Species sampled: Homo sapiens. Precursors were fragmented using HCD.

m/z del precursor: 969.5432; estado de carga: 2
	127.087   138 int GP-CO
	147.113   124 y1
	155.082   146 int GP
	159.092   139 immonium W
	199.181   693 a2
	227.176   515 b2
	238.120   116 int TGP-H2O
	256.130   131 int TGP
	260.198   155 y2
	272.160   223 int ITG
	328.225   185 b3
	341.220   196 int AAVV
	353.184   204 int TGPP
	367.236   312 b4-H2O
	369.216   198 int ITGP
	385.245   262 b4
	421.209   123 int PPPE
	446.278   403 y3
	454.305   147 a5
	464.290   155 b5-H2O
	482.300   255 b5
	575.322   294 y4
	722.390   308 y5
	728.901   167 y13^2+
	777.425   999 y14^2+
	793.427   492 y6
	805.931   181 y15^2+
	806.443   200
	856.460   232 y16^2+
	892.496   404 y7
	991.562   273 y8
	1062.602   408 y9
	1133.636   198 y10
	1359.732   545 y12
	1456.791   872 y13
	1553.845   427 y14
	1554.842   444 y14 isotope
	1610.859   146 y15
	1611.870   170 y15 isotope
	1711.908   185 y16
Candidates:
1. IITGPPPEAAVVAFEWLK 0.99
Chemical formula: C94H144N20O24; Theoretical neutral mass: 1937.0662 Da; Bonds covered: 15 of 17; Neutral mass: 1937.072 Da; Order not shown by the fragments: P7-E8